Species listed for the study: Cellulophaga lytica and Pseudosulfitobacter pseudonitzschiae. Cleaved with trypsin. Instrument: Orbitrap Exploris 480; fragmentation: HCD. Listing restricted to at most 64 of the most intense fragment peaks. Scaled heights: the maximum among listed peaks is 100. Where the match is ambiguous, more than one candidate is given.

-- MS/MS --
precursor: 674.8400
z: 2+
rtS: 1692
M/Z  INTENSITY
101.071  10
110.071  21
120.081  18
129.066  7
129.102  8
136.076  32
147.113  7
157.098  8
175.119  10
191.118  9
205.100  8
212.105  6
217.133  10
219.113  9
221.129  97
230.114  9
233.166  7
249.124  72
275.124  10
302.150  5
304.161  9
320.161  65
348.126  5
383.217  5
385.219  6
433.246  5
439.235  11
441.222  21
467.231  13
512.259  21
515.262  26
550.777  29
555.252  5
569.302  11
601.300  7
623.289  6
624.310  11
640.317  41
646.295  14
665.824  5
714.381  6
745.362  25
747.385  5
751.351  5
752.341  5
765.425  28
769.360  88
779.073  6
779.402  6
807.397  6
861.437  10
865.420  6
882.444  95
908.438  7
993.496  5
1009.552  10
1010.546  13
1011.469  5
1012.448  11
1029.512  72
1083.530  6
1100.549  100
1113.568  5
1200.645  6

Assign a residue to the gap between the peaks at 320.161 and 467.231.
The distance between the peaks is 147.070, which fits the residue mass of phenylalanine (F), 147.068.

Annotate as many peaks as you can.
175.119 y1, 304.161 y2, 441.222 y3, 512.259 y4, 640.317 y5, 769.360 y6, 882.444 y7, 1029.512 y8, 515.262 y8²⁺, 1100.549 y9, 550.777 y9²⁺, 624.310 y10²⁺, 249.124 b2, 320.161 b3, 467.231 b4, 623.289 y5-NH3, 751.351 y6-H2O, 865.420 y7-NH3, 1083.530 y9-NH3, 302.150 b3-H2O, 221.129 a2, 439.235 a4, 191.118 int. FA-CO, 219.113 int. FA, 101.071 imm Q, 110.071 imm H, 120.081 imm F

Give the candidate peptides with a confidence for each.
1. TFAFLEQAHER | very strong, 99%